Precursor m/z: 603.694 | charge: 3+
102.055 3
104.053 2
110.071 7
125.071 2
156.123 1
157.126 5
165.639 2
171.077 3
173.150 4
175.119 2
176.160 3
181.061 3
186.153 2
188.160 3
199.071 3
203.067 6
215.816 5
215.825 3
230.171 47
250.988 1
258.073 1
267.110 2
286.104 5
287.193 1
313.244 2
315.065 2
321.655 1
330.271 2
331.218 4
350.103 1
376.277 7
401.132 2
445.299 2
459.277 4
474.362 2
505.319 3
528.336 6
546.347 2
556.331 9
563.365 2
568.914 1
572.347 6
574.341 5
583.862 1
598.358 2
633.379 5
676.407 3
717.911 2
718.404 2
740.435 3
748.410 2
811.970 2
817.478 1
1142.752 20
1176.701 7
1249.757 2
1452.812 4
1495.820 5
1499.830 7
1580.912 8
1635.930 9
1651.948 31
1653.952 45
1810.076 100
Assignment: [+229.1629]-TQTTSAK[+229.1629]QEK[+229.1629], highly likely
PTMs: a TMT 6/10/11-plex tag on the N-terminus, a TMT 6/10/11-plex tag on K7 and a TMT 6/10/11-plex tag on K10
Formula: C69[13C]12H140N17[15N]3O25
Calculated monoisotopic mass: 1808.0612 Da
Intensity explained: 19%
Bonds covered: 7 of 9
Organism: Homo sapiens
Neutral mass: 1808.060 Da
Marked peaks: 376.277 [y1]; 505.319 [y2]; 633.379 [y3]; 1249.757 [y7]; 331.218 [b1]; 459.277 [b2]; 748.410 [b5]; 1176.701 [b7]; 102.055 [imm. E]; 230.171 [intact tag]

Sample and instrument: Taxon: Homo sapiens. Experimental condition: strain: iPSC line with NKX2-1 GFP and SFTPC tdTomato reporters; material: iPSC-derived alveolar epithelial type 2 cells; genotype: doxycycline-inducible KRAS G12D in AAVS1; extract: whole proteome; tmt mix: doxycycline vs vehicle. The proteins were cleaved with trypsin. Acquisition was done on Q Exactive HF-X. The software merged each recognised isotope cluster into one peak at charge 1.